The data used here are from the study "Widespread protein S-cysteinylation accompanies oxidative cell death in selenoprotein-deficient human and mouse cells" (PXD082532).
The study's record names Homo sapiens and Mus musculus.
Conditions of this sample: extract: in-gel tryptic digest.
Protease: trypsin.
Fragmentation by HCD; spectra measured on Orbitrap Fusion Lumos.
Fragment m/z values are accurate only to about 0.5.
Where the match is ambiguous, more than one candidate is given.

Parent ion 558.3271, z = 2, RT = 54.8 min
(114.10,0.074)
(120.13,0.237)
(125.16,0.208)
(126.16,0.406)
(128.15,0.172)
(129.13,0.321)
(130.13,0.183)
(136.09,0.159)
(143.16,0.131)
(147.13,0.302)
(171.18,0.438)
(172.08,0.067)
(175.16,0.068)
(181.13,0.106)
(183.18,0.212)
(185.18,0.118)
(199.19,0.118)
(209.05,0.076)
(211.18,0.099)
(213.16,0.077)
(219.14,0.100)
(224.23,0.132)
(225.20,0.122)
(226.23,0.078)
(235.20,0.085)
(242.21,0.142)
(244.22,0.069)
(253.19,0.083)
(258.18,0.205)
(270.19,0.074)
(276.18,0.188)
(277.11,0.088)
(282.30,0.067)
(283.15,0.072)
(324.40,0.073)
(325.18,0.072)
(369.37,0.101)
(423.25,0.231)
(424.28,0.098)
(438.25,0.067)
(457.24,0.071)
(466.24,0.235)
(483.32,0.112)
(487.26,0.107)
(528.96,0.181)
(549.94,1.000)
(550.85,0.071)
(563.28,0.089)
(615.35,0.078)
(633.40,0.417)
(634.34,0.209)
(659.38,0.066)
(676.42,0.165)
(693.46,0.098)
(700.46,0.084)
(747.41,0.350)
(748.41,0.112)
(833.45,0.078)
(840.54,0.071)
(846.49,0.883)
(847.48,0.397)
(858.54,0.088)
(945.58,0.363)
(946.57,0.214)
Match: [Acetyl]-KVVNPLFEK
Est. probability: 90%
Other contenders: none found
Modified residues: acetylation on the N-terminus; Formula: C53H86N12O14; Theoretical neutral mass: 1114.6386 Da; Precursor mass error: +0.9 ppm; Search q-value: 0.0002; Measured neutral mass: 1114.640 Da; Order not shown by the fragments: P5-L6
Explained peaks: 120.13 = imm F, 129.13 = y(1)-18, 143.16 = a(1), 147.13 = y(1), 171.18 = b(1), 242.21 = a(2), 253.19 = b(2)-17, 258.18 = y(2)-18, 270.19 = b(2), 276.18 = y(2), 369.37 = b(3), 423.25 = y(3), 466.24 = b(4)-17, 483.32 = b(4), 563.28 = b(5)-17, 615.35 = y(5)-18, 633.40 = y(5), 634.34 = y(5) 13C, 676.42 = b(6)-17, 693.46 = b(6), 747.41 = y(6), 748.41 = y(6) 13C, 840.54 = b(7), 846.49 = y(7), 847.48 = y(7) 13C, 945.58 = y(8), 946.57 = y(8) 13C